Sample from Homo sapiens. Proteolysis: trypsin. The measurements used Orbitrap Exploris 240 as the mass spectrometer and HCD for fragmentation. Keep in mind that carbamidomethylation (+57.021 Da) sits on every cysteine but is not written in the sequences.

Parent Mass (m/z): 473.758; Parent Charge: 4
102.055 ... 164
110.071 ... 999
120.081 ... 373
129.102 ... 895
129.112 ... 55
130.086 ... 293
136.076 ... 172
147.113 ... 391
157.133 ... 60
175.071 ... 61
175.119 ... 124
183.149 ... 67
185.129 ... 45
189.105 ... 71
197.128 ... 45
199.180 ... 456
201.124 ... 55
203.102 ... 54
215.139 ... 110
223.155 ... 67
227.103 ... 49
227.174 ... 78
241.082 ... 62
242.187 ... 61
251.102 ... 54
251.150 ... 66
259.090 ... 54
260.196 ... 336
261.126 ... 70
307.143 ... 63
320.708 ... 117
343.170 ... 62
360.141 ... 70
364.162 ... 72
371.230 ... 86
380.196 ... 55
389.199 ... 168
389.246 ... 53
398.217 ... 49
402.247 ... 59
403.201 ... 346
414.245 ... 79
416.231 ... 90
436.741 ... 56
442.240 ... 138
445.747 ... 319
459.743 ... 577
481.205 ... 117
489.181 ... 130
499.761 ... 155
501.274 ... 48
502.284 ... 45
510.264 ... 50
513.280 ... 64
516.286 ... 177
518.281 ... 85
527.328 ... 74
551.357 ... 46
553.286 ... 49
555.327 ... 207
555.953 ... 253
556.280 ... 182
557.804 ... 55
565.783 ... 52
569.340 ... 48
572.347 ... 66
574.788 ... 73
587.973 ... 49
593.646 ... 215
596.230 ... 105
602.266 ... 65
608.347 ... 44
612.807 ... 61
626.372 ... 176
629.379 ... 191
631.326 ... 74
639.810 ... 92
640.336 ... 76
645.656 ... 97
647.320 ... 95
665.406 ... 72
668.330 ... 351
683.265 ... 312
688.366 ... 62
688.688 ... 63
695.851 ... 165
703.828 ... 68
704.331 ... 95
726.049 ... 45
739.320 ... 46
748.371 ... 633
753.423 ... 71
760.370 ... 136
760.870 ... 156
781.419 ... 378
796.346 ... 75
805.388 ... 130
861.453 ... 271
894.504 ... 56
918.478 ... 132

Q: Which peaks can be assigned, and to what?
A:
102.06  imm E
110.07  imm H
129.10  y1-H2O
129.11  imm R
130.09  y1-NH3
147.11  y1
199.18  a2
227.17  b2
242.19  y2-H2O
260.20  y2
343.17  internal GRE
360.14  internal TEE
364.16  internal PEH
371.23  y3-H2O
442.24  internal GREV
489.18  internal TEEE
499.76  y8++
516.29  b9++
518.28  y4
555.95  y14+++
569.34  b5
593.65  y15+++
612.81  y10++
647.32  y5
748.37  y6
861.45  y7
894.50  b8

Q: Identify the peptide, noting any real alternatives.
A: LLGREVPEHITEEELK
Confidence: confident
Not ruled out: none in contention

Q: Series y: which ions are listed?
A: y1, y2, y4, y5, y6, y7, y8, y10, y14 and y15.